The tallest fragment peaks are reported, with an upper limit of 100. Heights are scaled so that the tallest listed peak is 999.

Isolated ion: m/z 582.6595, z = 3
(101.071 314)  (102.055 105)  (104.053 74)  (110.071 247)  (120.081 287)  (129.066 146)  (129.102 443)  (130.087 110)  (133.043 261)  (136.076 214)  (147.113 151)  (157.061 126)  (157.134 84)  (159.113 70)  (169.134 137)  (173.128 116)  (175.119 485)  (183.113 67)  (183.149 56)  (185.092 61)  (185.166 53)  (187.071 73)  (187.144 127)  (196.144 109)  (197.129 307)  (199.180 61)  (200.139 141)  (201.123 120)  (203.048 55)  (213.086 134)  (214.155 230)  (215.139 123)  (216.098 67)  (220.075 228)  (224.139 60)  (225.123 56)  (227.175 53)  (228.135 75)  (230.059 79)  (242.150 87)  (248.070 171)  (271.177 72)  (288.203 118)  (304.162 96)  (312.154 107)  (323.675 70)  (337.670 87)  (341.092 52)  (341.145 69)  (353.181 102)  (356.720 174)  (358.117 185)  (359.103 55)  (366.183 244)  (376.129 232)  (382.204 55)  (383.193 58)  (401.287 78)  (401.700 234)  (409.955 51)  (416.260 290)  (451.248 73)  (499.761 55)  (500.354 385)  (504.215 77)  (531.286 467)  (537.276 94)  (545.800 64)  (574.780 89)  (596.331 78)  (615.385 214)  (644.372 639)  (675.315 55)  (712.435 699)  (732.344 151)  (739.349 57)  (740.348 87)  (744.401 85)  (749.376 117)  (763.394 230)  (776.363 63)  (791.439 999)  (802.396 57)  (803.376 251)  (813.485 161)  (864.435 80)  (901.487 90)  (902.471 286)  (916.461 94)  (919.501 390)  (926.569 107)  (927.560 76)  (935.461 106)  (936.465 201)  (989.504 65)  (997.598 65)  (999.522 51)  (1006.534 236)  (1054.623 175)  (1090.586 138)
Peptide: QIQANHGALTPDVIIR
Conf.: high, 99%
Modifications: none
Elemental formula: C76H128N24O23
Calculated monoisotopic mass: 1744.9584 Da
Error: -1.0 ppm
Explained intensity: 38%
Cleavages seen: 11 of 15
Neutral mass: 1744.957 Da
Fragment annotation:
- 101.071: a1
- 110.071: imm. H
- 175.119: y1
- 214.155: a2
- 224.139: b2-H2O
- 225.123: b2-NH3
- 242.150: b2
- 271.177: y2-NH3
- 288.203: y2
- 312.154: internal-PDV
- 337.670: b6-H2O 2+
- 353.181: b3-NH3
- 356.720: y6 2+
- 366.183: b7-H2O 2+
- 401.287: y3
- 401.700: b8-H2O 2+
- 500.354: y4
- 537.276: b5-H2O
- 615.385: y5
- 644.372: y12-H2O 2+
- 675.315: b6-NH3
- 712.435: y6
- 732.344: b7-NH3
- 744.401: y14-NH3 2+
- 749.376: b7
- 802.396: b8-H2O
- 803.376: b8-NH3
- 813.485: y7
- 916.461: b9-NH3
- 926.569: y8
- 997.598: y9
- 1054.623: y10

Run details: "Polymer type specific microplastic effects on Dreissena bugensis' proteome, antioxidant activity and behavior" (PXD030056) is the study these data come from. Derived from Dreissena rostriformis bugensis. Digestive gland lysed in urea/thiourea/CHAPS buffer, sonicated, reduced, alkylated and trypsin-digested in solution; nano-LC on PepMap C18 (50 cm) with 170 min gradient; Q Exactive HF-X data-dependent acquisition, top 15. Conditions of this sample: material: digestive gland. Protein digestion was performed with trypsin. The mass spectrometer was Q Exactive HF-X.